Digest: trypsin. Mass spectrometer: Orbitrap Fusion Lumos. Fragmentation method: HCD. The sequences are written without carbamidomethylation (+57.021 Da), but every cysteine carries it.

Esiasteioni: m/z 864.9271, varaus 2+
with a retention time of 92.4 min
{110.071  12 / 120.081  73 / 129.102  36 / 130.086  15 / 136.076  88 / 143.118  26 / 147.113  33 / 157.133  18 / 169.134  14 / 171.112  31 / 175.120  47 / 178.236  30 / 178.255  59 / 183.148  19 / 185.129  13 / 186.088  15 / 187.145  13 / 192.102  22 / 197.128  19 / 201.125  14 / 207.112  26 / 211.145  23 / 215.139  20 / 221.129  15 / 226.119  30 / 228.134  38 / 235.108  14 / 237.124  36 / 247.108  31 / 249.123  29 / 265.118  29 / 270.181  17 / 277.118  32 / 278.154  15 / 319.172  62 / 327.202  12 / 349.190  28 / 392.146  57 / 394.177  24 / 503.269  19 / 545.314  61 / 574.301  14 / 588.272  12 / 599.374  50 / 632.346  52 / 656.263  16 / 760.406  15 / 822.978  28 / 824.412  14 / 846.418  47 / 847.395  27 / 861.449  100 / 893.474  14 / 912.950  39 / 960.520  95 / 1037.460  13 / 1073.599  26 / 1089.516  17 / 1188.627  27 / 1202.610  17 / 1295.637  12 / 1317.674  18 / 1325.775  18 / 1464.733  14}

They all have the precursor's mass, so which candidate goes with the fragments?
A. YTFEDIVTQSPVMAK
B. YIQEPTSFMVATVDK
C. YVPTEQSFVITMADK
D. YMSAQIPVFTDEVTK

Choice A, YTFEDIVTQSPVMAK.

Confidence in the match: near certain, 99%
Ion assignments: [(861.449, "y8"), (960.520, "y9"), (136.076, "Imm-Y"), (120.081, "Imm-F"), (545.314, "y5"), (392.146, "FED internal"), (632.346, "y6"), (237.124, "a2"), (129.102, "y1-18"), (147.113, "y1"), (277.118, "FE internal"), (247.108, "b2-18"), (249.123, "TF internal"), (265.118, "b2"), (349.190, "y3"), (1188.627, "y11"), (1073.599, "y10"), (394.177, "b3-18"), (197.128, "PV internal"), (1317.674, "y12"), (656.263, "b5"), (760.406, "y7"), (221.129, "TF-28 internal"), (130.086, "y1-17"), (201.125, "y2-17"), (1464.733, "y13"), (169.134, "PV-28 internal")]